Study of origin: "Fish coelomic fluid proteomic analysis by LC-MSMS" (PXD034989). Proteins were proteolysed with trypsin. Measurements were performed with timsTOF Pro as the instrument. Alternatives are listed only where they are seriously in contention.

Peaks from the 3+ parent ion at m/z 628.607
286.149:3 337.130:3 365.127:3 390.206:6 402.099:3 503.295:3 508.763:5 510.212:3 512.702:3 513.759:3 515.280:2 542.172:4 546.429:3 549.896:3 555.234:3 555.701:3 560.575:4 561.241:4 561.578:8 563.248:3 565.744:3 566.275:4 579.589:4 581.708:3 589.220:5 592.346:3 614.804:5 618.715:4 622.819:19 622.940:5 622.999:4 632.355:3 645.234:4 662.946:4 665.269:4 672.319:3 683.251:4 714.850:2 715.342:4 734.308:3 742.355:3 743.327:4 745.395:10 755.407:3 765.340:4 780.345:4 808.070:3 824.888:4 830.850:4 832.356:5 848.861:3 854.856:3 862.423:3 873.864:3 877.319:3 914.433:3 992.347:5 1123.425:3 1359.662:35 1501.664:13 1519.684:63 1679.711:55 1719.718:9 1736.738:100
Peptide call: FGC(+57.02)C(+57.02)DIDRDNQISQR
Est. probability: 50%
Not ruled out: FGC(+57.02)C(+57.02)DLDRDNQISQR 50%
Fragment assignments (top candidate):
y2-NH3	286.149
a3	337.130
b3	365.127
y3	390.206
y4	503.295
y8^2+	508.763
b8^2+	512.702
y13^3+	560.575
y9^2+	566.275
y14^3+	579.589
b10-NH3^2+	618.715
y10^2+	622.819
parent-NH3^3+	622.940
y6	745.395
y11	1359.662
y12-H2O	1501.664
y12	1519.684
y13	1679.711
y14-NH3	1719.718
y14	1736.738